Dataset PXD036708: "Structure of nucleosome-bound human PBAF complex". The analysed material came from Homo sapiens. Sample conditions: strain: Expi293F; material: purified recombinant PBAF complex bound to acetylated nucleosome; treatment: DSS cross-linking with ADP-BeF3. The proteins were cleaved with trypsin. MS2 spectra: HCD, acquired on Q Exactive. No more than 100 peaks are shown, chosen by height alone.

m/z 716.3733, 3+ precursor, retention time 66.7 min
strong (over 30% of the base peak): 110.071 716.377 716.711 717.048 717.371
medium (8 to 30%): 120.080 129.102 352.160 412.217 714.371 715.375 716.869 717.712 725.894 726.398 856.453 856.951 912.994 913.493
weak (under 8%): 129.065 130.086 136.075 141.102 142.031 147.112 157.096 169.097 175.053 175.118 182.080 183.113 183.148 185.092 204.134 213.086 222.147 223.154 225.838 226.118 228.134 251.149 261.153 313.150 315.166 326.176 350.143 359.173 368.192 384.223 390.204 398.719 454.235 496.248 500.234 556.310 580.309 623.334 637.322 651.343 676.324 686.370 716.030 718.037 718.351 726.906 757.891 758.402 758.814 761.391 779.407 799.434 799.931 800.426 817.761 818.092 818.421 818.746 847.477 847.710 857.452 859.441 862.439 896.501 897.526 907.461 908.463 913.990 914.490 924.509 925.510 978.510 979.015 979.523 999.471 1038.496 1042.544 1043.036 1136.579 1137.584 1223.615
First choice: (cam)-MLARGQPLPDHLQMAVQGK [45%]; or M(cam)LARGQPLPDHLQMAVQGK [10%]; or another sequence or form [45%]
Positional isomers that this scan does not fully resolve.
Fragment ions (first sequence):
ion	m/z
imm. H	110.071
y1-H2O	129.102
y1-NH3	130.086
y1	147.112
y2	204.134
y3-NH3	315.166
int PDH	350.143
b8-NH3²⁺	454.235
b11²⁺	637.322
a6	686.370
b6	714.371
b6+i	715.375
parent³⁺	716.377
parent³⁺+i	716.711
parent³⁺+2i	717.048
b13²⁺	757.891
y7	761.391
a8	896.501
b8-NH3	907.461
b8-NH3+i	908.463
b8	924.509
b8+i	925.510
b10	1136.579
b10+i	1137.584
y11	1223.615